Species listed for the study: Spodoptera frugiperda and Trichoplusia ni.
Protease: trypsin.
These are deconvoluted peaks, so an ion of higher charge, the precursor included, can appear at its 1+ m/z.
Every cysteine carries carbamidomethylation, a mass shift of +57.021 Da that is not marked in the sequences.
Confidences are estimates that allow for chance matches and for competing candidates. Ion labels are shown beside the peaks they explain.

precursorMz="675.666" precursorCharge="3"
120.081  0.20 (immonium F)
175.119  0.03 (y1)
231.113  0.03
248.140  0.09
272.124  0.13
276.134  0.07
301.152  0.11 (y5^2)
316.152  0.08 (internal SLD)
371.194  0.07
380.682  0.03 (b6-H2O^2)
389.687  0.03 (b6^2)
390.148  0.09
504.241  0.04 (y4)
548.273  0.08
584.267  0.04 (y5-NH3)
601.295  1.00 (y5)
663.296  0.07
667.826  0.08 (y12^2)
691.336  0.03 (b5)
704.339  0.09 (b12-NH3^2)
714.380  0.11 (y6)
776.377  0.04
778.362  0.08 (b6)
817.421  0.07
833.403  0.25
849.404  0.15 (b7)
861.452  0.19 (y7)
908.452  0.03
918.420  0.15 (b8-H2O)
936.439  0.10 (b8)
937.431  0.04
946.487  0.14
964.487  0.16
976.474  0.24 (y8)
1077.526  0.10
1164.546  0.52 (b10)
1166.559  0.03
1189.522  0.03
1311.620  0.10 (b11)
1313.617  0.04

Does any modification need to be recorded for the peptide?
The answer is no.

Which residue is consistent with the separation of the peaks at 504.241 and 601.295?
The spacing of 97.054 matches proline (P), whose residue mass is 97.053.

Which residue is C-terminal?
It is arginine (R).

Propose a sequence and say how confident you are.
RFCINSASLDFIPAEER (prob. 0.99)

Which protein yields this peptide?
Peptide-methionine (R)-S-oxide reductase (LOC118262203, A0A9R0EEV5, Spodoptera frugiperda), residues 160 to 176; it is shared, with other genes numbering 1.

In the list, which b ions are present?
b5, b6, b7, b8, b10 and b11.